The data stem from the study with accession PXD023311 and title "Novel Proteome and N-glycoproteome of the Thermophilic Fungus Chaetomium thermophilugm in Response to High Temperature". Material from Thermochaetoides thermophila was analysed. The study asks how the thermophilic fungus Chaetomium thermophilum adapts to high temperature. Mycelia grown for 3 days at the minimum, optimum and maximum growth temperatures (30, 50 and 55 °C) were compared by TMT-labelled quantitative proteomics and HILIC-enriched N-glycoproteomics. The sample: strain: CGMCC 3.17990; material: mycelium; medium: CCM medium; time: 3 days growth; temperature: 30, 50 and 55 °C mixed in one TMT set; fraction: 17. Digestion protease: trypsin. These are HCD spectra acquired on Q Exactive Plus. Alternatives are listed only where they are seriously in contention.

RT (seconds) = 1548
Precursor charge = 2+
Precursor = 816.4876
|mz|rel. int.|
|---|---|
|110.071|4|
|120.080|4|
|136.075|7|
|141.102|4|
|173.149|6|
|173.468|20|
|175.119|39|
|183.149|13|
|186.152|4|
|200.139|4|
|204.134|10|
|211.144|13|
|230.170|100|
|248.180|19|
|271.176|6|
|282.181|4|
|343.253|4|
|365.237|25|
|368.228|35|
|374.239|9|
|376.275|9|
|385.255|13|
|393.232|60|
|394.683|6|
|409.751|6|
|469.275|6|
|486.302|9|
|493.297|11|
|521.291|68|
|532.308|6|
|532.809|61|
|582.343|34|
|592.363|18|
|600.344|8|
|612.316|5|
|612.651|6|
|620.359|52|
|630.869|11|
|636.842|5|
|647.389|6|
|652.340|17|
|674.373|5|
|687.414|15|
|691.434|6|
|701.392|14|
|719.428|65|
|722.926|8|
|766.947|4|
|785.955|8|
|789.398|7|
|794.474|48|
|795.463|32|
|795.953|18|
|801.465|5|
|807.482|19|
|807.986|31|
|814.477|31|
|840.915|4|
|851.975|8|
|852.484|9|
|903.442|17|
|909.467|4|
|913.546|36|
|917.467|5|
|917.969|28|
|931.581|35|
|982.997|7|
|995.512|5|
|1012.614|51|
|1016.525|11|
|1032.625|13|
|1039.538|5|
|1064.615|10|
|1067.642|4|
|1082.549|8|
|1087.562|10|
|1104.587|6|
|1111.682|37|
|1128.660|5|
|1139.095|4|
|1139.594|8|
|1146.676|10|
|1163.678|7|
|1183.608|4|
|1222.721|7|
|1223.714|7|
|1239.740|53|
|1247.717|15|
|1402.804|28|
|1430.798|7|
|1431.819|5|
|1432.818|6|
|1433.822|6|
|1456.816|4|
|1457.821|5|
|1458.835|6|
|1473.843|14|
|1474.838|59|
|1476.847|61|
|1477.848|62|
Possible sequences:
1) (+229.16)-YQVVVLTNTPLR (99%)
PTMs: a TMT 6/10/11-plex tag on the N-terminus
Molecular formula: C72[13C]4H127N18[15N]O20
Calculated mass: 1630.9609 Da
Precursor error: -0.2 ppm
Backbone bonds with an ion: 10 of 11
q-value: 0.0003
Protein match: peptidylprolyl isomerase (CTHT_0030680, G0S447)
Protein positions: 285-296
Taxon: Chaetomium thermophilum
Precursor neutral mass: 1630.961 Da
Fragment ions: tag ion (230.170); b2 (521.291); b4 (719.428); b1 (393.232); y11 (1239.740); b3 (620.359); y9 (1012.614); y1 (175.119); y10 (1111.682); y8 (913.546); b6 (931.581); y3-NH3 (368.228); precursor-H2O++ 13C (807.986); y7 (814.477); a1 (365.237); precursor-H2O++ (807.482); a3 (592.363); b9 (1247.717); y6 (701.392); int PL (211.144); y3 (385.255); b7 (1032.625); int PL-CO (183.149); a2 (493.297); b8 (1146.676); y4 (486.302); y5 (600.344); y11-NH3 13C (1223.714); immonium Y (136.075); y11-NH3 (1222.721); y2-NH3 (271.176); y4-NH3 (469.275); a4 (691.434); b8-H2O (1128.660); b5-NH3 (801.465)